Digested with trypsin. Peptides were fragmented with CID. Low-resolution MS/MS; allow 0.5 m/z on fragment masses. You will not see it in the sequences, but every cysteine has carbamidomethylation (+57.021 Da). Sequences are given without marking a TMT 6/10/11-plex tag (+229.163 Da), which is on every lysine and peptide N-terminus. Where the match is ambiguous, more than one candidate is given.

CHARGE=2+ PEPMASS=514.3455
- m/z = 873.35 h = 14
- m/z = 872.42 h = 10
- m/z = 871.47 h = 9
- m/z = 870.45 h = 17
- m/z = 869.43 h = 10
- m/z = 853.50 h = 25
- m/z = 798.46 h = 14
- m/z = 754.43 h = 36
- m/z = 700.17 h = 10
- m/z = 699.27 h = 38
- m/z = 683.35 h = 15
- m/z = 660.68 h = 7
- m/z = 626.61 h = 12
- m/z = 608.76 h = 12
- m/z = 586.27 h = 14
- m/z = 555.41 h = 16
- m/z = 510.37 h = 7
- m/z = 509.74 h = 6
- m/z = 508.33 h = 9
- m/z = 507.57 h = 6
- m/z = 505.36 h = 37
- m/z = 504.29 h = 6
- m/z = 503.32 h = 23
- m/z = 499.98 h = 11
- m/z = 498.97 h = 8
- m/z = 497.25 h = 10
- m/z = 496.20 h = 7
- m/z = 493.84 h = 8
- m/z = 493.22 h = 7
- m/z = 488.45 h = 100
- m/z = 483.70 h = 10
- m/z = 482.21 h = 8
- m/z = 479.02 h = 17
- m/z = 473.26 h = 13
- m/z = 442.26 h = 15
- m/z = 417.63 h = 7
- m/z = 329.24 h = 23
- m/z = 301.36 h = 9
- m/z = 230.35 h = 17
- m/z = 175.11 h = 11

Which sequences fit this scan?
VLLAGAVR
How sure: almost certain

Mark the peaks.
{"175.11": "y1", "329.24": "b1", "442.26": "b2", "473.26": "y5", "505.36": "p-H2O²⁺", "555.41": "b3", "586.27": "y6", "683.35": "b5", "699.27": "y7", "700.17": "y7 13C", "754.43": "b6", "853.50": "b7"}

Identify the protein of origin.
Phosphatidylinositol-3-phosphate phosphatase MTMR1 (Mtmr1, Q9Z2C4), residues 419 to 426.